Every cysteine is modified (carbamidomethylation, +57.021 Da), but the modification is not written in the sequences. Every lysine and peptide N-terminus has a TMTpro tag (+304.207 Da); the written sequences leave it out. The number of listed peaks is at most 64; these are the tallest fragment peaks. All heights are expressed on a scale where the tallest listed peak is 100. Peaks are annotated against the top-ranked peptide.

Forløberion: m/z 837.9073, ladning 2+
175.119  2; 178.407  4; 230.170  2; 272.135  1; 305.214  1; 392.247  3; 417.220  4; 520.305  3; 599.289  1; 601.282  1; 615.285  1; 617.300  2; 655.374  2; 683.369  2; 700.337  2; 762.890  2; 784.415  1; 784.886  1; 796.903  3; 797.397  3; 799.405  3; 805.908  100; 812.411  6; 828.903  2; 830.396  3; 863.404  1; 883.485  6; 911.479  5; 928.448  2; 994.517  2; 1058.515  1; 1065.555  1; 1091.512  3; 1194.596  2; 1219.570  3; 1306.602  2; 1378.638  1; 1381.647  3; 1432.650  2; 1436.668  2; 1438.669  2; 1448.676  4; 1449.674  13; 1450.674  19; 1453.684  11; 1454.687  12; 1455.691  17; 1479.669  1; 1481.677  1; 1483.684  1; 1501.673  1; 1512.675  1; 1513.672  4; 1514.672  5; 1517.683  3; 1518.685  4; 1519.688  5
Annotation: y1 +R 175.119 | y3 +QN 417.220 | y5 +AE 617.300 | y7 +VM[Oxidation] 863.404 | b1 +S 392.247 | b2 +Q 520.305 | b3 +Y 683.369 | b4 +E 812.411 | b5 +V 911.479 | b6 +M[Oxidation] 1058.515 | y2-NH3 272.135 | y5-H2O 599.289 | y6-CH4SO 700.337 | y7-CH4SO 799.405 | y8-CH4SO 928.448 | y9-CH4SO 1091.512 | y10-CH4SO 1219.570 | b6-CH4SO 994.517 | b7-CH4SO 1065.555 | b8-CH4SO 1194.596 | a3 655.374 | a4 784.415 | a5 883.485 | p-CH4SO++ 805.908 | p-H2O++ 828.903 | cleaved tag 305.214
Sequence: SQYEVM[Oxidation]AEQNR, probable
Formula: C63[13C]7H112N18[15N]2O25S | Precursor error: -0.2 ppm | Bonds covered: 8 of 10 | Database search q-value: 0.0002 | Source protein: Keratin, type I cytoskeletal 19 (KRT19, P08727) | Location: 254-264

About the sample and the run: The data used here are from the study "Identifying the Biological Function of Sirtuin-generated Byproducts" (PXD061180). The sample was taken from Homo sapiens. Conditions of this sample: strain: HCT116; material: cell lysate; extract: soluble fraction after 48-58 °C heat gradient; multiplexed treatments: water control, O-acetyl-ADP-ribose, ADP-ribose, nicotinamide, NAD, AMP (1 mM each). Peptides were generated by digestion with trypsin. The fragmentation method was HCD, and the measurements were made on Orbitrap Fusion Lumos.